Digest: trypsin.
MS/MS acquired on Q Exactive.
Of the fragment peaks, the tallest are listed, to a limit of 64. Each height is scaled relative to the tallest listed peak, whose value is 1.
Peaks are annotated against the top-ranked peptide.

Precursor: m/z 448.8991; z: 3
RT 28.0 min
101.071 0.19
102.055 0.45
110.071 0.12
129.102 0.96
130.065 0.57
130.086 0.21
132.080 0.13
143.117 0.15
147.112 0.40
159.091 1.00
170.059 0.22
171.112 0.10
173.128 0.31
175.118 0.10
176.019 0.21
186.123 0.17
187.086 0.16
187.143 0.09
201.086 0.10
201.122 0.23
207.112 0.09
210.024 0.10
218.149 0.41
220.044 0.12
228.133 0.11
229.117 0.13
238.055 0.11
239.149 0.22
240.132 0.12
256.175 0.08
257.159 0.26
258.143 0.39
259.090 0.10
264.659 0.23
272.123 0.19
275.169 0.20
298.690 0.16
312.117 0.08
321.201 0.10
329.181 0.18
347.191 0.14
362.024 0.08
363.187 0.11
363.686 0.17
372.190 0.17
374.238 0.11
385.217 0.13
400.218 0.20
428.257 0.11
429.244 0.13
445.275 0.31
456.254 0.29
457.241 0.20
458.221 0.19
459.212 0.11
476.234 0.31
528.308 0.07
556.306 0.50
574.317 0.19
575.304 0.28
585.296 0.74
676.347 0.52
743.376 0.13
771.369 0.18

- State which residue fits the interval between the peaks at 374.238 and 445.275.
  The gap equals 71.037 and corresponds to alanine (A), which has a residue mass of 71.037.

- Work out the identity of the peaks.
  y1 147.11
y2 275.17
y3 374.24
y4 445.28
y5 574.32
b2 256.18
b3 385.22
b4 456.25
b5 585.30
b6 771.37
y1-H2O 129.10
y1-NH3 130.09
y2-H2O 257.16
y2-NH3 258.14
y5-H2O 556.31
y6-NH3++ 372.19
b2-NH3 239.15
a4 428.26
a6 743.38
Imm-Q 101.07
Imm-E 102.06
Imm-W 159.09

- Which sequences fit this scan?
  VREAEWEAVQK
How sure: high, 99%
Runners-up: none close

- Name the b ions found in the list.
  b2, b3, b4, b5 and b6.